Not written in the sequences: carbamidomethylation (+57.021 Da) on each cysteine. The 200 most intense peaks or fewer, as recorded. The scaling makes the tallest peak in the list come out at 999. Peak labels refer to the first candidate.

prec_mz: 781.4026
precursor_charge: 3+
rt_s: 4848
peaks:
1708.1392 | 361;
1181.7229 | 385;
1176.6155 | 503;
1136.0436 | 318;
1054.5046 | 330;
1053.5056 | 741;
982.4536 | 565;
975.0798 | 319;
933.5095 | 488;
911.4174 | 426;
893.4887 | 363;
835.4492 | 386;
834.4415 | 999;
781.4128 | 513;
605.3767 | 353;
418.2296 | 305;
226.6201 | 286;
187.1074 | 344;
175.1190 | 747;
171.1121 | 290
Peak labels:
834.4415 y7
175.1190 y1
1053.5056 b10
982.4536 b9
1176.6155 y10
933.5095 y8
911.4174 b8
835.4492 y7 isotope
605.3767 y5
1054.5046 b10 isotope
Peptide: MISHEELAAALDQVNDAIVFR (0.90)
Mods: none
Precursor mass error: +5.3 ppm
Observed mass: 2341.186 Da
Order not shown by the fragments: M1-A8, D12-Q13, N15-D16, A17-F20

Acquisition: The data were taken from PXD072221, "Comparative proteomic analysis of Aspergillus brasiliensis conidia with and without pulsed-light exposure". Organism: Aspergillus brasiliensis CBS 101740. Shotgun proteomics compared Aspergillus brasiliensis conidia exposed to a high-fluence pulsed-light treatment (xenon lamp) with untreated conidia, to assess molecular alterations such as oxidative damage. Four biological replicates per condition, label-free. Protein digestion was performed with trypsin. Instrument = Q Exactive HF.